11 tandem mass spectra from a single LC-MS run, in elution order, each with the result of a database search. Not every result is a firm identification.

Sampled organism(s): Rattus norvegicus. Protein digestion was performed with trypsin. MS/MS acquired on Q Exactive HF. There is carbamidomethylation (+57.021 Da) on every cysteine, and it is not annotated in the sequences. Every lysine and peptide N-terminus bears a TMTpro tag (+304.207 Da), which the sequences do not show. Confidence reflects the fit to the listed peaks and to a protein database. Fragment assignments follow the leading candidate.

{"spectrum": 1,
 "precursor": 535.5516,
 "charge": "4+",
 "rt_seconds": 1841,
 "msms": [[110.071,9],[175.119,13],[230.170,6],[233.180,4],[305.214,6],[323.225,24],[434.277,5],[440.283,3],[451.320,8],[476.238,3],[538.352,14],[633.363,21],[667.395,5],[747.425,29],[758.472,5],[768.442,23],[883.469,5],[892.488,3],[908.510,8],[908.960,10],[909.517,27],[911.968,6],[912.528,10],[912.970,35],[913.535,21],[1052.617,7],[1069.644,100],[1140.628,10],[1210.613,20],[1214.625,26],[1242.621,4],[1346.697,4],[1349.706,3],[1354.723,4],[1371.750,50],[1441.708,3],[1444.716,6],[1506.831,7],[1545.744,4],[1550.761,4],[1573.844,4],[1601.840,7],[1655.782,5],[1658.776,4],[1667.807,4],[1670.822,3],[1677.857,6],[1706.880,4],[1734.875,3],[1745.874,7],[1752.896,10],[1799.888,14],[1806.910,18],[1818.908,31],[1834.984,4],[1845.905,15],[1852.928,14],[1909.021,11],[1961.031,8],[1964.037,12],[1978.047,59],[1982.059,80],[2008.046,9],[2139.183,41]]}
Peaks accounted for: nothing assigned
Peptide candidates: no peptide assigned

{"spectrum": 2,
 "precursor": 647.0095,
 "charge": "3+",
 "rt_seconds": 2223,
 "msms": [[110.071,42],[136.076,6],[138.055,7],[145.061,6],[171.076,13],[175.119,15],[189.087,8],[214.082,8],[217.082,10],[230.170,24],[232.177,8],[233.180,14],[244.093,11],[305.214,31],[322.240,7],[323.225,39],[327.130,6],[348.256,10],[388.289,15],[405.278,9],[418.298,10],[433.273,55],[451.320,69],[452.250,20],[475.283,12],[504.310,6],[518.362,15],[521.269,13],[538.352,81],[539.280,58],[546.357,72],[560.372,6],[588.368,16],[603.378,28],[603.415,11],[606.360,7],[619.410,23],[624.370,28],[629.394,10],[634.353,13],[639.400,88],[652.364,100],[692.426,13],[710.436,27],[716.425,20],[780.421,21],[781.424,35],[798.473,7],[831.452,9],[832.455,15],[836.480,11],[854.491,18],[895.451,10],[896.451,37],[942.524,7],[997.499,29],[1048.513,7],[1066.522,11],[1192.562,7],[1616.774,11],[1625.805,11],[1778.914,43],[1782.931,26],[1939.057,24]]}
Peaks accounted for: nothing assigned
Peptide candidates: no reliable match
A peptide near this m/z would explain some peaks: M(ox)SLQDTSGSATSK/3 at m/z 646.34, with y(1) 451.320, y(2) 538.352, b(2) 539.280, y(3) 639.400, b(3) 652.364, y(4) 710.436, b(4) 780.421, y(6) 854.491, b(5) 895.451

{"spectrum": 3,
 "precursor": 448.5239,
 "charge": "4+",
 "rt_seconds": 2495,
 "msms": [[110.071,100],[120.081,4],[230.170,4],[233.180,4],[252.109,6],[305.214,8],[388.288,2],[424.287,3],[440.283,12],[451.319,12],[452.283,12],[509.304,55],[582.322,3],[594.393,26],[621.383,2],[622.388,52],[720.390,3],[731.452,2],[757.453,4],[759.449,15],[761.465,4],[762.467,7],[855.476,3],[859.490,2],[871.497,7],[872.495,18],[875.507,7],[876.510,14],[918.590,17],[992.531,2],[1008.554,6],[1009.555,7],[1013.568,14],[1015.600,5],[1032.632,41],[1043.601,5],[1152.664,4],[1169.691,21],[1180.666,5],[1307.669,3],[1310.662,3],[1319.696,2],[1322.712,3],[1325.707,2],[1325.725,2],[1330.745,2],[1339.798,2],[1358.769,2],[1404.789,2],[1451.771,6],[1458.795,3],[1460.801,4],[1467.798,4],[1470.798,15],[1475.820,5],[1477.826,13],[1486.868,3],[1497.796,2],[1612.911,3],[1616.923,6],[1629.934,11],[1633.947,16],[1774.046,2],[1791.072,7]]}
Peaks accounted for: nothing assigned
Peptide candidates: not identified

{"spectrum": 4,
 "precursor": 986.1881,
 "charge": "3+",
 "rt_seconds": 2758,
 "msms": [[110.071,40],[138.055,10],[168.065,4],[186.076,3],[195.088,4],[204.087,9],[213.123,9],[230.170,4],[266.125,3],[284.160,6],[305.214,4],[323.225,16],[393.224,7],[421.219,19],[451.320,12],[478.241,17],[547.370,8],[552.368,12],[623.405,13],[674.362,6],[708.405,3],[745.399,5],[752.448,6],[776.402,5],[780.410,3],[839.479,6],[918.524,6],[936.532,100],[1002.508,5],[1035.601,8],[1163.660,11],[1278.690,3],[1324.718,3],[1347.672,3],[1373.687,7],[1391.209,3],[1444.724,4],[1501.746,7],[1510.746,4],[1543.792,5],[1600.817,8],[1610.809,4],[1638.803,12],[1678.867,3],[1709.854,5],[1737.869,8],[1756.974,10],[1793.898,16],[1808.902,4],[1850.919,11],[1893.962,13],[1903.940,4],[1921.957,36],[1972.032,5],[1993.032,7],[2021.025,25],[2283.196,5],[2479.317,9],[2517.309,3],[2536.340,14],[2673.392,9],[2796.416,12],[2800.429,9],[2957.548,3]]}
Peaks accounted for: nothing assigned
Peptide candidates: no peptide assigned

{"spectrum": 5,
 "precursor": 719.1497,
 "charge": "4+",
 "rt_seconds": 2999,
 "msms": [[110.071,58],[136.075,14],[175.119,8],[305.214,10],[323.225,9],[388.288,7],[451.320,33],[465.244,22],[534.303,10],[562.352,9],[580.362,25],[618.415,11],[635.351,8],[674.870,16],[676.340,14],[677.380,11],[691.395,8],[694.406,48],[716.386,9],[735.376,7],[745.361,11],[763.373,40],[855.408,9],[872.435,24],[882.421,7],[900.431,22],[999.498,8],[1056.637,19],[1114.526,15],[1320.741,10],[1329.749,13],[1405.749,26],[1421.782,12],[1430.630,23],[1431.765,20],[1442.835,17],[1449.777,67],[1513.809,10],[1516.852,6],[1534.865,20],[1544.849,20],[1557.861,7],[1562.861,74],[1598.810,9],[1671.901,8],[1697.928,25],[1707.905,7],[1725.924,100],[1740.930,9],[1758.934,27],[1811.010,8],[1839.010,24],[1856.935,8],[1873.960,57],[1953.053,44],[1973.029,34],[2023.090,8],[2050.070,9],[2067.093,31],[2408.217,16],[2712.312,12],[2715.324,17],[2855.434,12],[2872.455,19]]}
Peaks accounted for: nothing assigned
Peptide candidates: unknown

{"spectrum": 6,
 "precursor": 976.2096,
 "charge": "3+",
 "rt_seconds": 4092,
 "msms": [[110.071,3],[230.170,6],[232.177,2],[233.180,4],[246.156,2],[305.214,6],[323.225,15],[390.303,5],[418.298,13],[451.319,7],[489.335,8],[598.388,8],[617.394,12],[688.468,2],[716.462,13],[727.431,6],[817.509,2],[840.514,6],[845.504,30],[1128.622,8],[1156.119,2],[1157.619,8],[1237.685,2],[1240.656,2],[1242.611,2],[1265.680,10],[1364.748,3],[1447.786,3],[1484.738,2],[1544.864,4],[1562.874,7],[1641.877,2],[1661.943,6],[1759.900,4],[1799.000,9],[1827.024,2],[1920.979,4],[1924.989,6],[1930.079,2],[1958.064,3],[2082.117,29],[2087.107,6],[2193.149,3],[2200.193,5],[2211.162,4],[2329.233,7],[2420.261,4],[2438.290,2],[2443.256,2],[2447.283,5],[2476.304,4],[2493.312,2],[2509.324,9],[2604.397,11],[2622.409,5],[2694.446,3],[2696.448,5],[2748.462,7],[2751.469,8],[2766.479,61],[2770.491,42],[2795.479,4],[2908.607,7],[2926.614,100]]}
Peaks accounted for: nothing assigned
Peptide candidates: none found

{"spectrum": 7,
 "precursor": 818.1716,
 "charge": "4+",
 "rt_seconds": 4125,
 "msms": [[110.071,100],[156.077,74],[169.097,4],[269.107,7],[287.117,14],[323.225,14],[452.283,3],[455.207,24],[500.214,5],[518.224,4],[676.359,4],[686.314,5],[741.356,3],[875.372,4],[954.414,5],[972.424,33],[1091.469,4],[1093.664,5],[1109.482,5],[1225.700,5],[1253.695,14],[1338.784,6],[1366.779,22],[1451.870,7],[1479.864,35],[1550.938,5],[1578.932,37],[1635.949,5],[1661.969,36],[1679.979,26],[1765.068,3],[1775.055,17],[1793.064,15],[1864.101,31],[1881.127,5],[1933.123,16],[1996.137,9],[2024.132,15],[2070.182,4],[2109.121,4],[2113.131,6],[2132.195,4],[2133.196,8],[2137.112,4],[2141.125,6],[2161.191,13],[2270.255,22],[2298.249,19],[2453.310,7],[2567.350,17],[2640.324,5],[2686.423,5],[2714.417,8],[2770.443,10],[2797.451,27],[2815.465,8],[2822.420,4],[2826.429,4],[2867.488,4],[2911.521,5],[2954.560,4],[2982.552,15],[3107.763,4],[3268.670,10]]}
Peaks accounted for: nothing assigned
Peptide candidates: unidentified

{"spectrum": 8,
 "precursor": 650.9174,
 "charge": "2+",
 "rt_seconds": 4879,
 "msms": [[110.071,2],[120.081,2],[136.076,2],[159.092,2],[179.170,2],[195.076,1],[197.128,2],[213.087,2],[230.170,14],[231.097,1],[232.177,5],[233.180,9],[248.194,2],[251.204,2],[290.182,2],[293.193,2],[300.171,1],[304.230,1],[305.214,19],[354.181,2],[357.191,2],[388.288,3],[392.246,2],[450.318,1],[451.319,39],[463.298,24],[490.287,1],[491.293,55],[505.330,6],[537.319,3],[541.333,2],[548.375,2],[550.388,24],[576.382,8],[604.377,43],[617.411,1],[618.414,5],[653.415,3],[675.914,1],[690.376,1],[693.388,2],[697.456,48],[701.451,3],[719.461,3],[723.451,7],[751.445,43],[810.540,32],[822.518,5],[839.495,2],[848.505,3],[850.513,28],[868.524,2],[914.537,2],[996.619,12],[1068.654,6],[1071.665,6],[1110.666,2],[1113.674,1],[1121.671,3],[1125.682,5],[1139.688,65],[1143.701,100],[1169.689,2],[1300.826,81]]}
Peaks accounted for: nothing assigned
Peptide candidates: unassigned

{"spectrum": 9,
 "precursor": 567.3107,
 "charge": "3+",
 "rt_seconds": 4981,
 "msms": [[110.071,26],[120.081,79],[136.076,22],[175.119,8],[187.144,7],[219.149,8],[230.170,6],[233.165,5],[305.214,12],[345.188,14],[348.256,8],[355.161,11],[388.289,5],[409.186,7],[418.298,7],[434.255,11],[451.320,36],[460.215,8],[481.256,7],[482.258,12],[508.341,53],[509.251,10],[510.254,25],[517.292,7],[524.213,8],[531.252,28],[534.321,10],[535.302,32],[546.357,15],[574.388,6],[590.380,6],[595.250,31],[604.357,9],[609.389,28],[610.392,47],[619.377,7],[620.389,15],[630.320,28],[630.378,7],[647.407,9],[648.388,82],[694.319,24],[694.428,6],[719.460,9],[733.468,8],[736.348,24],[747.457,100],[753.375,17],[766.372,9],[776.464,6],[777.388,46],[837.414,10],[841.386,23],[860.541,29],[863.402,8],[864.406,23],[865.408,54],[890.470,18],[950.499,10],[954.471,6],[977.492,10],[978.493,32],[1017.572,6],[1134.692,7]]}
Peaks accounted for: nothing assigned
Peptide candidates: none found

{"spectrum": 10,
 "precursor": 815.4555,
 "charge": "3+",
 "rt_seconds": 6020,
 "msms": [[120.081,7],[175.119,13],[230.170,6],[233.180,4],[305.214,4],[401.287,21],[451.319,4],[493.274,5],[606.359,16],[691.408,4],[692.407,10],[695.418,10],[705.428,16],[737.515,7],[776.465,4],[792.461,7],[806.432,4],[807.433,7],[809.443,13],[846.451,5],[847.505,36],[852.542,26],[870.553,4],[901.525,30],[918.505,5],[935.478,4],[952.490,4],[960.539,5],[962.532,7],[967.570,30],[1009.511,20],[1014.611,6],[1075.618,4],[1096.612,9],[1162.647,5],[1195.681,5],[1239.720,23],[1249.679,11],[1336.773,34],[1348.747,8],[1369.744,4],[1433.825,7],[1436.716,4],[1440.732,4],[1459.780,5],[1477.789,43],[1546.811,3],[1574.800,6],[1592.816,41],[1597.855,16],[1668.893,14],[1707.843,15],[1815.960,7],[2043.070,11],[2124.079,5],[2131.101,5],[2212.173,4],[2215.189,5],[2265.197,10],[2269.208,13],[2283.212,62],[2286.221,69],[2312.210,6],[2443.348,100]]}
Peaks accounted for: nothing assigned
Peptide candidates: no confident match

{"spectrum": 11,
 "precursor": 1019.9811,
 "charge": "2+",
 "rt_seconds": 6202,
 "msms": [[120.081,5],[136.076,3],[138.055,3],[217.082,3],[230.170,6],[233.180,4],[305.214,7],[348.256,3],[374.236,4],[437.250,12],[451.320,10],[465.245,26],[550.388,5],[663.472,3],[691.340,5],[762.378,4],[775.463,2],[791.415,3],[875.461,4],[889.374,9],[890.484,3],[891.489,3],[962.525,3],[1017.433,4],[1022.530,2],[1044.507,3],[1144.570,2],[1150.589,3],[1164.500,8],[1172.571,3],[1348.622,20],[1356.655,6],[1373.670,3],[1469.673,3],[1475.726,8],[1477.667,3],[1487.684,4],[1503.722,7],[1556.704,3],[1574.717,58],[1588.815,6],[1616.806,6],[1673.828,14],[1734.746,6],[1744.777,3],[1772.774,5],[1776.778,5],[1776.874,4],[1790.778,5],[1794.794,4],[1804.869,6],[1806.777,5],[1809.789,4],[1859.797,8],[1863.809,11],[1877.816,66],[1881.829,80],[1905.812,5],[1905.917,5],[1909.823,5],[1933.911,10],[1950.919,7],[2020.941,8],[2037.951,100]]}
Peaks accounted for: nothing assigned
Peptide candidates: unassigned